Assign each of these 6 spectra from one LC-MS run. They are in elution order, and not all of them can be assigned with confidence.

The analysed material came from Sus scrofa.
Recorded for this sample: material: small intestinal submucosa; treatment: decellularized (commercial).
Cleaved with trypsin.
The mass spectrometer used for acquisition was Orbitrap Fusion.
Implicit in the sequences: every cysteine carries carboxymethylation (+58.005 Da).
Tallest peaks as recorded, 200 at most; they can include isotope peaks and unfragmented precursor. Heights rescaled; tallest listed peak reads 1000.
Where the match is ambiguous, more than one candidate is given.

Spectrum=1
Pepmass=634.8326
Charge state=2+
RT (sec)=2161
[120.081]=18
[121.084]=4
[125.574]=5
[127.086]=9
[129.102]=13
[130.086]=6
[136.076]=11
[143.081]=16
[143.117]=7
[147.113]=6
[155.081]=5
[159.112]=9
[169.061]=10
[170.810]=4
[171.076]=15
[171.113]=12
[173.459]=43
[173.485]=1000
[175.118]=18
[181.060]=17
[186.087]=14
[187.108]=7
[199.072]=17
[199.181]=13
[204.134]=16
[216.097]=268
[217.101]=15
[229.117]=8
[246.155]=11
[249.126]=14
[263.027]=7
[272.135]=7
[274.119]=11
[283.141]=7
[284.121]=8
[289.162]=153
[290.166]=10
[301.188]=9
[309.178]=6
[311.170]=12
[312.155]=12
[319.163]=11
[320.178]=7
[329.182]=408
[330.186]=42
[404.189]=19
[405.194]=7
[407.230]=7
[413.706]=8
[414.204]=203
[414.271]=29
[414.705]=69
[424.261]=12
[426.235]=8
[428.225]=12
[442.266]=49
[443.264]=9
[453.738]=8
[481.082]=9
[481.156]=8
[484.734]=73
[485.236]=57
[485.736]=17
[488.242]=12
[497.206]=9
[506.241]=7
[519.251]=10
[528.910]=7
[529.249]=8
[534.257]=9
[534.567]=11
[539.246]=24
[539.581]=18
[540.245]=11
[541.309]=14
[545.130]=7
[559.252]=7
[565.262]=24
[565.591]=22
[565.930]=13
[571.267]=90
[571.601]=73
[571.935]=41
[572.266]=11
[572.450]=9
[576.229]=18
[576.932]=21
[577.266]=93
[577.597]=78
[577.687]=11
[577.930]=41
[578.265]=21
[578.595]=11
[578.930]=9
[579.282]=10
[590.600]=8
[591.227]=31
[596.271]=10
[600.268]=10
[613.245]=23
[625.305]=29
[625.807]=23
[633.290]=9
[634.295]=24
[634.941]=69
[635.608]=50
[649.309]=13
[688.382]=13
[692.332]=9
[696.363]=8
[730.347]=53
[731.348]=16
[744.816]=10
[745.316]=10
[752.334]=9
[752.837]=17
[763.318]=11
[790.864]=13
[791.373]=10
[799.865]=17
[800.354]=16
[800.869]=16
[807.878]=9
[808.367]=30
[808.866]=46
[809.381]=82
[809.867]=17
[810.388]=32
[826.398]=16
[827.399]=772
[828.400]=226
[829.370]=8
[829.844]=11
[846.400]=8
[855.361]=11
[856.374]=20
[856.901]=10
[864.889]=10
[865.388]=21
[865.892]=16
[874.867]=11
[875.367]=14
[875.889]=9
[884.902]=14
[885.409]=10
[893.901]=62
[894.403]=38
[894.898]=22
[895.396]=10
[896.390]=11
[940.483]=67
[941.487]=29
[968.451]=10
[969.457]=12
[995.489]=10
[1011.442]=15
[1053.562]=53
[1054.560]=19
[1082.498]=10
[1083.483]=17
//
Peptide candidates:
#1 SQLLPPTQN[Deamidated]NR, probability 98%
Elemental formula: C53H89N17O19; Explained intensity: 46%; Precursor neutral mass: 1267.651 Da; Residues the ladder does not order: S1-Q2, P6-Q8
Annotation: y1 at 175.12; b2-NH3 at 199.07; b2 at 216.10; b2 isotope at 217.10; y2-NH3 at 272.14; y2 at 289.16; y2 isotope at 290.17; a3 at 301.19; b3-H2O at 311.17; b3-NH3 at 312.16; b3 at 329.18; b3 isotope at 330.19; y3 at 404.19; y3 isotope at 405.19; y7 2+ at 414.20; a4 at 414.27; y7 2+ isotope at 414.71; b4 at 442.27; int. PPTQN[Deamidated] at 539.25; int. PPTQN[Deamidated] isotope at 540.25; y6 at 730.35; y6 isotope at 731.35; y7-H2O at 809.38; y7-H2O isotope at 810.39; y7 at 827.40; y7 isotope at 828.40; y8 at 940.48; y8 isotope at 941.49; y9 at 1053.56; y9 isotope at 1054.56

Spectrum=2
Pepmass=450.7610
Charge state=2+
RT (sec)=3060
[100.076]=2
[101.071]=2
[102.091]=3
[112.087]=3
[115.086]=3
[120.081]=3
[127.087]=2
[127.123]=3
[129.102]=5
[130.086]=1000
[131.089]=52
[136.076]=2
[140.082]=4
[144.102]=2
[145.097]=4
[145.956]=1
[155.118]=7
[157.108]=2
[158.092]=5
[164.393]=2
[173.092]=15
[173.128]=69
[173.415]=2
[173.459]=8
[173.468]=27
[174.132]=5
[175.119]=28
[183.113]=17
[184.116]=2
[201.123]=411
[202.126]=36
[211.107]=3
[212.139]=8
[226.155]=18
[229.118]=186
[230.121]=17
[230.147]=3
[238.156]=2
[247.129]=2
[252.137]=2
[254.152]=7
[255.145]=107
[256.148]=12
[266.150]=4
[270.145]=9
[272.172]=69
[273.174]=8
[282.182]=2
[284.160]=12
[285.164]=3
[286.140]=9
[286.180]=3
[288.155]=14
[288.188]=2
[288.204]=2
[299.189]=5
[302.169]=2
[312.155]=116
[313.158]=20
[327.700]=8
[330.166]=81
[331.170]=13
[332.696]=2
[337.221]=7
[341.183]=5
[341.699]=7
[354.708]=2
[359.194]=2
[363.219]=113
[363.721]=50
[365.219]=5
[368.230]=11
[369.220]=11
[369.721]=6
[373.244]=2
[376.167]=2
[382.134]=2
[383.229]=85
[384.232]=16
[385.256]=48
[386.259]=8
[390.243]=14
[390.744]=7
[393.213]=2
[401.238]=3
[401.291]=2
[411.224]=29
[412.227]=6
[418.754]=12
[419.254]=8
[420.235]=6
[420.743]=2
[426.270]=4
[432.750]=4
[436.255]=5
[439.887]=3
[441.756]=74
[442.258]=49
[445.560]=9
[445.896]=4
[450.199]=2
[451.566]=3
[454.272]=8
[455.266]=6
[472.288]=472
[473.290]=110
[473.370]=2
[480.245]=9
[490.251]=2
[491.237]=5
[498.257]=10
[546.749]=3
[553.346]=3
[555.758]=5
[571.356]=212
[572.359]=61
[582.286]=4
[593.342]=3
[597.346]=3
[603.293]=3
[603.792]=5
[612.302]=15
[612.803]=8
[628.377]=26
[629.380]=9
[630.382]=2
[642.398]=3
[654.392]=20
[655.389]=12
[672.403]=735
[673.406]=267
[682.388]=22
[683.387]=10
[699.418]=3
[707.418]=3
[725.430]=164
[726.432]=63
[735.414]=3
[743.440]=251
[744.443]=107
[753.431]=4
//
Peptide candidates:
#1 LSDISPIR, probability 50%
Precursor neutral mass: 899.507 Da
Annotation: imm R-NH3 at 112.09; y1-H2O at 157.11; y1-NH3 at 158.09; a2 at 173.13; y1 at 175.12; b2-H2O at 183.11; b2-H2O isotope at 184.12; b2 at 201.12; b2 isotope at 202.13; a3 at 288.16; y2 at 288.20; y6-H2O 2+ at 341.70; y3-NH3 at 368.23; y3 at 385.26; y3 isotope at 386.26; b4-H2O at 411.22; b4-H2O isotope at 412.23; precursor-H2O 2+ at 441.76; precursor-H2O 2+ isotope at 442.26; y4-H2O at 454.27; y4-NH3 at 455.27; y4 at 472.29; y4 isotope at 473.29; b5-H2O at 498.26; y6-H2O at 682.39; y6-H2O isotope at 683.39

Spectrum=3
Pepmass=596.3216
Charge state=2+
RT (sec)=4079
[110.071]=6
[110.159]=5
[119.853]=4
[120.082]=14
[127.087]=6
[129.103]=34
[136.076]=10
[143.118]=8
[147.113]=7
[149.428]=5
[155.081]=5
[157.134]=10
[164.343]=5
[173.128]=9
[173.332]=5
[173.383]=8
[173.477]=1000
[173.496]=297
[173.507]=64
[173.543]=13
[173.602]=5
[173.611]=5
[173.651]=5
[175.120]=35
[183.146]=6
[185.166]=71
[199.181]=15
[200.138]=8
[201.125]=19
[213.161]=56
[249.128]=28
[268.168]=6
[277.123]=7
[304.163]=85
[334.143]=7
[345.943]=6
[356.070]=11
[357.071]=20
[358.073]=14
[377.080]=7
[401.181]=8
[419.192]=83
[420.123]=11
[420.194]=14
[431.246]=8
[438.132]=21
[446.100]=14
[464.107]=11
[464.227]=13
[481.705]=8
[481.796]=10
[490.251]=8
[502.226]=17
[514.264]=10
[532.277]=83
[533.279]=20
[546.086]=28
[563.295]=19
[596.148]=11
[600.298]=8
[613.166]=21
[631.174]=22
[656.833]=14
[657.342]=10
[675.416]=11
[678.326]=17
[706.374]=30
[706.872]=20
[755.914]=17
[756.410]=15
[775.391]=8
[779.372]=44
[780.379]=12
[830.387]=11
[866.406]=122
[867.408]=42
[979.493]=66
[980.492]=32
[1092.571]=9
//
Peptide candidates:
#1 VLISTDVW[Dioxidation]AR, probability 90%
Elemental formula: C53H86N14O17; Explained intensity: 19%; Precursor neutral mass: 1190.629 Da; Residues the ladder does not order: W8-A9
Annotation: y1 at 175.12; a2 at 185.17; b2 at 213.16; y3 at 464.23; y8 2+ at 490.25; y4 at 563.30; y5 at 678.33; y6 at 779.37; y6 isotope at 780.38; y7 at 866.41; y7 isotope at 867.41; y8 at 979.49; y8 isotope at 980.49; y9 at 1092.57

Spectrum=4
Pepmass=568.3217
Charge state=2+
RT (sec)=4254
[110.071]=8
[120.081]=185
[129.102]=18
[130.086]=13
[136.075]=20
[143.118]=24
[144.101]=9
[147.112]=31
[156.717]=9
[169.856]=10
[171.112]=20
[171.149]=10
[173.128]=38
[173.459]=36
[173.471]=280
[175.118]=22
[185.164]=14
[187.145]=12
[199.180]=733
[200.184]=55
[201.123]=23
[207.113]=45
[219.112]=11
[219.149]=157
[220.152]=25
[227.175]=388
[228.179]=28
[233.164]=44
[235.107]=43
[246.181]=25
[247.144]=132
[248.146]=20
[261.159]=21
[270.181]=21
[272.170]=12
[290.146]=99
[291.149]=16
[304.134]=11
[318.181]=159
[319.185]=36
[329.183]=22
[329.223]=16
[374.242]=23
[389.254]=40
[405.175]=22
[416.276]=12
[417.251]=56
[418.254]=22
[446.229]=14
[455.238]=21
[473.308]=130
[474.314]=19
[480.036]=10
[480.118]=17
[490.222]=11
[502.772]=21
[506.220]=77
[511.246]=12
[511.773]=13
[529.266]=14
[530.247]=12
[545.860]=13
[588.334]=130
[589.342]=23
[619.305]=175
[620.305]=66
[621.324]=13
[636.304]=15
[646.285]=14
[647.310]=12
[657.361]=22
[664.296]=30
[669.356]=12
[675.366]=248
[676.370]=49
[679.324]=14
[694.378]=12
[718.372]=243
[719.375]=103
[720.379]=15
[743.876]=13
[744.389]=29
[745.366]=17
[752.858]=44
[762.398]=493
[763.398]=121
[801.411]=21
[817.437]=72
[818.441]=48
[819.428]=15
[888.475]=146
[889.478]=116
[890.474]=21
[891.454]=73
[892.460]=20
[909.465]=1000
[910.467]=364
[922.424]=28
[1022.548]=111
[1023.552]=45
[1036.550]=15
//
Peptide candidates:
#1 ILFSSN[Deamidated]GGIVK, probability 99%
Elemental formula: C52H86N12O16; Explained intensity: 63%; Precursor neutral mass: 1134.629 Da; Residues the ladder does not order: G7-I9
Annotation: imm F at 120.08; y1-H2O at 129.10; y1-NH3 at 130.09; int. GI-CO at 143.12; y1 at 147.11; int. GI at 171.11; a2 at 199.18; a2 isotope at 200.18; int. FS-CO at 207.11; b2 at 227.18; b2 isotope at 228.18; int. LF-CO at 233.16; int. FS at 235.11; y2 at 246.18; int. LF at 261.16; int. GIV at 270.18; y7-H2O 2+ at 329.18; b3 at 374.24; y9-H2O 2+ at 446.23; y9 2+ at 455.24; y5 at 473.31; y5 isotope at 474.31; y10-H2O 2+ at 502.77; y10 2+ at 511.77; y6 at 588.33; y6 isotope at 589.34; y7-H2O at 657.36; y7 at 675.37; y7 isotope at 676.37; y8-H2O at 744.39; y8-NH3 at 745.37; y8 at 762.40; y8 isotope at 763.40; y9-H2O at 891.45; y9-H2O isotope at 892.46; y9 at 909.47; y9 isotope at 910.47; y10 at 1022.55; y10 isotope at 1023.55

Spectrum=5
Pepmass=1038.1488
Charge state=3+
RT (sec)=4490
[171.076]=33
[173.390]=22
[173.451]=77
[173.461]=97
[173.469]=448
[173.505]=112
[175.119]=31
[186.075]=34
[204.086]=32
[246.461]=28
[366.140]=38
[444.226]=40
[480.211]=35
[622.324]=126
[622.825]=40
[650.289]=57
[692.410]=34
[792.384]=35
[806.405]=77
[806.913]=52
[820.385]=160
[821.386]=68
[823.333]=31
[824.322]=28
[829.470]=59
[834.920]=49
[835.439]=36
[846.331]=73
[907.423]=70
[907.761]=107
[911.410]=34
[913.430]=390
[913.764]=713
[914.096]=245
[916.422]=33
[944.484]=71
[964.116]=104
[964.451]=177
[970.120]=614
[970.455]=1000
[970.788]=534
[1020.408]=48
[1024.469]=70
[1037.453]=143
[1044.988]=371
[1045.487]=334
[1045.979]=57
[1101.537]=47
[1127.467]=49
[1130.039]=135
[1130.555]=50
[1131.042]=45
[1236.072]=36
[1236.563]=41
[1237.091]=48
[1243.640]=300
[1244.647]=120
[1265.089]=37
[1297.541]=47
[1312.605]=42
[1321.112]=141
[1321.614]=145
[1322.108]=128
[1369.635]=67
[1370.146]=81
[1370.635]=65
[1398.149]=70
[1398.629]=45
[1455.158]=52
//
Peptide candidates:
#1 GFP[Oxidation]GPP[Oxidation]GPDGLP[Oxidation]GSM[Oxidation]GP[Oxidation]P[Oxidation]GTP[Oxidation]SVDHGFLVTR, probability 35%
Precursor neutral mass: 3111.425 Da
Annotation: y1 at 175.12; int. PP[Oxidation]GPD at 480.21; y11 2+ at 622.32; y11 2+ isotope at 622.83; y6 at 692.41; y7 at 829.47; y17-H2O 2+ at 907.42; y17 2+ at 916.42; y8 at 944.48; y29 3+ at 970.12; y29 3+ isotope at 970.46; y29 3+ 2nd isotope at 970.79; b11 at 1024.47; y20 2+ at 1044.99; y20 2+ isotope at 1045.49; y20 2+ 2nd isotope at 1045.98; y21 2+ at 1101.54; y22 2+ at 1130.04; y24 2+ at 1236.07; y24 2+ isotope at 1236.56; y11 at 1243.64; y11 isotope at 1244.65; y26-NH3 2+ at 1312.61; y26 2+ at 1321.11; y26 2+ isotope at 1321.61; y26 2+ 2nd isotope at 1322.11; y27 2+ at 1369.64; y27 2+ isotope at 1370.15; y28 2+ at 1398.15

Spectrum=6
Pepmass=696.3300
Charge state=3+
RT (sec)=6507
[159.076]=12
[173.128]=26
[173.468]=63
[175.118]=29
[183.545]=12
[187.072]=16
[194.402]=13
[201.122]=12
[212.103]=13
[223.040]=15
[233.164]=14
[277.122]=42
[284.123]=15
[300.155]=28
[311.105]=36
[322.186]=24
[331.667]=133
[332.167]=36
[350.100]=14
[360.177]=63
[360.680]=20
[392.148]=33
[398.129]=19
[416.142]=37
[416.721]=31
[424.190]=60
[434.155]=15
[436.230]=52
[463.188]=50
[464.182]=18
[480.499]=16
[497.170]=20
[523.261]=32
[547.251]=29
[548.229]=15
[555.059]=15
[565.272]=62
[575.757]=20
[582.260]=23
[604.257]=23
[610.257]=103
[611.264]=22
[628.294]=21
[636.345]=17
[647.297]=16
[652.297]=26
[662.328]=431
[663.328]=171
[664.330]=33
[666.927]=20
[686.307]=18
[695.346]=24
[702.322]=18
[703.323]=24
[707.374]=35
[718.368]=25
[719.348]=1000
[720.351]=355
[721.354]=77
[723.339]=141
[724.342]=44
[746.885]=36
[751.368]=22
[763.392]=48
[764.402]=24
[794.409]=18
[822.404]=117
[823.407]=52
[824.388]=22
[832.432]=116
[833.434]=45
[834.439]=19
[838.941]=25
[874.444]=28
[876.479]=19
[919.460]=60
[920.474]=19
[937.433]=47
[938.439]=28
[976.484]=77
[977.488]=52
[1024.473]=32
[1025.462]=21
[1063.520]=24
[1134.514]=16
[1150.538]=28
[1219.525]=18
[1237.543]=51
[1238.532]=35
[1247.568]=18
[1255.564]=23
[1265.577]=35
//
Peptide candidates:
#1 ADIM[Dioxidation]FLVDSSGSIGPENFR, probability 90%
Elemental formula: C90H139N23O32S; Explained intensity: 82%; Precursor neutral mass: 2085.968 Da; Residues the ladder does not order: A1-D2
Annotation: a2 at 159.08; int. SI-CO at 173.13; y1 at 175.12; b2 at 187.07; int. SI at 201.12; int. IM[Dioxidation] at 277.12; int. GPE at 284.12; b3 at 300.16; int. M[Dioxidation]F at 311.11; y2 at 322.19; y5 2+ at 331.67; y5 2+ isotope at 332.17; y6 2+ at 360.18; y6 2+ isotope at 360.68; int. DIM[Dioxidation] at 392.15; y7 2+ at 416.72; int. IM[Dioxidation]F at 424.19; y3 at 436.23; b4 at 463.19; y10-H2O 2+ at 523.26; y4 at 565.27; a5 at 582.26; b5 at 610.26; b5 isotope at 611.26; y5 at 662.33; y5 isotope at 663.33; y5 2nd isotope at 664.33; a6 at 695.35; y6-NH3 at 702.32; y6 at 719.35; y6 isotope at 720.35; y6 2nd isotope at 721.35; b6 at 723.34; b6 isotope at 724.34; a7 at 794.41; b7 at 822.40; b7 isotope at 823.41; y7 at 832.43; y7 isotope at 833.43; y7 2nd isotope at 834.44; y8 at 919.46; b8 at 937.43; b8 isotope at 938.44; y9 at 976.48; y9 isotope at 977.49; b9 at 1024.47; y10 at 1063.52; y11 at 1150.54; b12-H2O at 1237.54; y12-H2O at 1247.57; b12 at 1255.56; y12 at 1265.58